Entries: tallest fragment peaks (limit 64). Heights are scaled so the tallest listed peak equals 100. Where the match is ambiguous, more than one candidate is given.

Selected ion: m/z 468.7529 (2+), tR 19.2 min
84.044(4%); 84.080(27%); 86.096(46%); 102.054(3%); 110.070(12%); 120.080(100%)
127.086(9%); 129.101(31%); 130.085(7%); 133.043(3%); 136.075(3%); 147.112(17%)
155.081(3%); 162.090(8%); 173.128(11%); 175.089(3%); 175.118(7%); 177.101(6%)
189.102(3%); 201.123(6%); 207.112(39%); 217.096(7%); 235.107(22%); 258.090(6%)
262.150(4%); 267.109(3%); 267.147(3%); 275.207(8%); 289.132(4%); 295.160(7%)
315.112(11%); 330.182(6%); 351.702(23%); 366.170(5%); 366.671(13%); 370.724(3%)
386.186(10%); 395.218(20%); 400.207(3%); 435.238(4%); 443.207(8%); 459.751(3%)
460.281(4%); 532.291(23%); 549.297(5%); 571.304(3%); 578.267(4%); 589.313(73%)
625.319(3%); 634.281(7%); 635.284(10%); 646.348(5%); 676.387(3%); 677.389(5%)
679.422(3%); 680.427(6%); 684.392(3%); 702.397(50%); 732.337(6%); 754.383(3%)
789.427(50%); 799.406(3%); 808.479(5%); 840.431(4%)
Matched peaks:
ion	m/z
y1	147.11
y2	275.21
y3	435.24
y4	532.29
y5	589.31
y5 2+	295.16
y6	702.40
y6 2+	351.70
y7	789.43
y7 2+	395.22
b2	235.11
y1-H2O	129.10
y1-NH3	130.09
b2-H2O	217.10
b3-H2O	330.18
a2	207.11
parent-H2O 2+	459.75
internal-GP-CO	127.09
internal-GP	155.08
internal-SL-CO	173.13
internal-SL	201.12
internal-PC(cam)	258.09
internal-C(cam)K	289.13
internal-GPC(cam)	315.11
internal-PC(cam)K	386.19
internal-GPC(cam)K	443.21
imm(K-NH3)	84.08
imm(L/I)	86.10
imm(F)	120.08
imm(C(cam))	133.04
Hits:
- FSLGPC(cam)KK: 0.99
Mass error: +1.5 ppm | Bond coverage: 7 of 7 | Source protein: U1 snRNP-associated protein Usp106, putative (TGME49_262960, A0A125YN00) | Position in protein: 55-62 | Species: Toxoplasma gondii | Order not fixed by the main ion series: none

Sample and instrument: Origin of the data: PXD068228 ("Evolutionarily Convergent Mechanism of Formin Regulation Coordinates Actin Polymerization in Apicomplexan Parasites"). The biological material was derived from Toxoplasma gondii ME49. Sample details: strain: ME49; extract: in-gel tryptic digest. The proteins had been digested by trypsin. Spectra were acquired on Orbitrap Eclipse.